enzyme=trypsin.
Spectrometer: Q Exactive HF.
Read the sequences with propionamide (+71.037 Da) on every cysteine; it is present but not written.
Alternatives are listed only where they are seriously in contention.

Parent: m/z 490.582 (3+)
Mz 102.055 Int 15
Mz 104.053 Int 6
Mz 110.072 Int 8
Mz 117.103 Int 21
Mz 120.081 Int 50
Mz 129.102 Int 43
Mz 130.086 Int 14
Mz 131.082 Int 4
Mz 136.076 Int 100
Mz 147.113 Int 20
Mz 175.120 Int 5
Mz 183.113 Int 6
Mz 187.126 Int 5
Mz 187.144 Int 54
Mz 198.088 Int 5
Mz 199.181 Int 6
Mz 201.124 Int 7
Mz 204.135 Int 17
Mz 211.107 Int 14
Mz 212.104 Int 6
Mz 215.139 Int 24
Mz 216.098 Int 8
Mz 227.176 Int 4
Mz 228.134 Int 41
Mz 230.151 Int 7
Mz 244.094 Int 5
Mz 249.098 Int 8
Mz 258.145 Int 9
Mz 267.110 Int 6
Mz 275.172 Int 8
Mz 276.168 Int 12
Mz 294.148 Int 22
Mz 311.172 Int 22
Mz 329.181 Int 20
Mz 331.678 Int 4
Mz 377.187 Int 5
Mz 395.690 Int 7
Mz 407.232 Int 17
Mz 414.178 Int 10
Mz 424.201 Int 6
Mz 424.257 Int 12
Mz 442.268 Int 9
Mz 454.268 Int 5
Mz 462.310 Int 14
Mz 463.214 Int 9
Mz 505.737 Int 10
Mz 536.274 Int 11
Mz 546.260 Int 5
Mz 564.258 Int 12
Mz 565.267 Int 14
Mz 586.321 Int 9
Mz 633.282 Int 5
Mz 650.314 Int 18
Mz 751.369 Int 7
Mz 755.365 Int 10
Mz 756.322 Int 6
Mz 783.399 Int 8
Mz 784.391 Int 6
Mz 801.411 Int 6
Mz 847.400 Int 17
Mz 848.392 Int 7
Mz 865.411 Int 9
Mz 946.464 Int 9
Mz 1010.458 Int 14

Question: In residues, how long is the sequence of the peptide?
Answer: The peptide is 13 residues long.

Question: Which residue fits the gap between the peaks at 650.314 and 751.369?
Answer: The peaks are 101.055 apart, matching threonine (T) with residue mass 101.048.

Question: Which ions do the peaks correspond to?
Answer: 147.113 [y1 +K], 294.148 [y2 +M[Oxidation]], 407.232 [y3 +I], 536.274 [y4 +E], 650.314 [y5 +N], 751.369 [y6 +T], 865.411 [y8 +GG], 228.134 [b2 +VQ], 329.181 [b3 +T], 442.268 [b4 +I], 129.102 [y1-H2O], 130.086 [y1-NH3], 230.151 [y2-CH4SO], 586.321 [y5-CH4SO], 395.690 [y7-H2O 2+], 801.411 [y8-CH4SO], 847.400 [y8-H2O], 424.201 [y8-H2O 2+], 1010.458 [y9-H2O], 505.737 [y9-H2O 2+], 211.107 [b2-NH3], 311.172 [b3-H2O], 424.257 [b4-H2O], 187.144 [int(TI-CO)], 198.088 [int(TN-H2O)], 215.139 [int(TI)], 216.098 [int(TN)], 244.094 [int(NE)], 102.055 [imm. E], 104.053 [imm. M], 136.076 [imm. Y]

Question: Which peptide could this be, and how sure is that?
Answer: {"VQTIYGGTNEIM[Oxidation]K": "secure"}

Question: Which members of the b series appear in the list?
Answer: b2, b3 and b4.

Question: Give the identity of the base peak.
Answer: The ion imm. Y gives the peak at m/z 136.076; it corresponds to the immonium ion of tyrosine.

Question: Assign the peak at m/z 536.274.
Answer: m/z 536.274 corresponds to y4, i.e. the last 4 residues (EIMK), charge 1+.

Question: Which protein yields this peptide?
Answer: Long-chain specific acyl-CoA dehydrogenase, mitochondrial (ACADL, A0AAA9U0U6), residues 410 to 422.